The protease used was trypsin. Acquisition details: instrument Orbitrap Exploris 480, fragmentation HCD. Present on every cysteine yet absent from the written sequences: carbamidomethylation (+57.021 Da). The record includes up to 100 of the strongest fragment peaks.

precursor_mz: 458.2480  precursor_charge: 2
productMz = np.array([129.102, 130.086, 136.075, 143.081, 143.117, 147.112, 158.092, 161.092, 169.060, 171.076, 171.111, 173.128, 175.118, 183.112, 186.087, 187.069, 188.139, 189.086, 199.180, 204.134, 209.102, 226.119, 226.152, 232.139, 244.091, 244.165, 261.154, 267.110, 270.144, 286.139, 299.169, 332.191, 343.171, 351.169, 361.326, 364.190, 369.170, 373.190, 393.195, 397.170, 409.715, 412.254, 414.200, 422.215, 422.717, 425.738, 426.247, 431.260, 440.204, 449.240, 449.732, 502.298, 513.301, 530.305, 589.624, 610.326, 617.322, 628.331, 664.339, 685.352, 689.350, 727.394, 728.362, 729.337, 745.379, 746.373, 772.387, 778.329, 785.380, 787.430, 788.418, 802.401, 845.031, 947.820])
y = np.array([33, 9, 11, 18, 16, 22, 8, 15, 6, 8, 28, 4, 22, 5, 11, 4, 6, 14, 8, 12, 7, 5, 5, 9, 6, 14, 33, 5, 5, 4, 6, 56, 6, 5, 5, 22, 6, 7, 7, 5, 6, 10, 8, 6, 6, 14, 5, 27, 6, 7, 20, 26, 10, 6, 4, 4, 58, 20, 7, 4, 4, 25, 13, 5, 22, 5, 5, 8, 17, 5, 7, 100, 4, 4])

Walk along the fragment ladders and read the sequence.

The precursor is at m/z 458.2480, its charge is 2+, and its neutral mass is 914.481 Da.

y ions in order from the C-terminus, measured from water plus a proton (19.018):
y1 147.112: +128.094 = K
y2 204.134: +57.022 = G
y3 261.154: +57.020 = G
y4 332.191: +71.037 = A
y5 431.260: +99.069 = V
y6 502.298: +71.038 = A
y7 617.322: +115.024 = D
y8 745.379: +128.057 = Q
y9 802.401: +57.022 = G
Final y -> MH+: 113.09 = L/I

b series, N-terminal residue first, counted from a proton (1.007):
b2 171.111: +170.104 = a mass that would fit A + V, or G + L/I
b3 299.169: +128.058 = Q
b4 414.200: +115.031 = D

Matched to LGQDAVAGGK, 914.482 Da calc. The steps do not tell L from I, so the letters chosen there are not shown by the ladders.

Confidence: 99%
Peaks accounted for:
  129.102 y1-H2O
  130.086 y1-NH3
  143.117 a2
  147.112 y1
  158.092 GQ-CO internal
  171.111 b2
  186.087 GQ internal
  187.069 DA internal
  204.134 y2
  244.091 QD internal
  261.154 y3
  286.139 DAV internal
  299.169 b3
  332.191 y4
  364.190 y8-H2O^2
  373.190 y8^2
  393.195 y9-NH3^2
  397.170 b4-NH3
  414.200 b4
  431.260 y5
  449.240 parent-H2O^2
  449.732 parent-NH3^2
  502.298 y6
  617.322 y7
  728.362 y8-NH3
  745.379 y8
  785.380 y9-NH3
  802.401 y9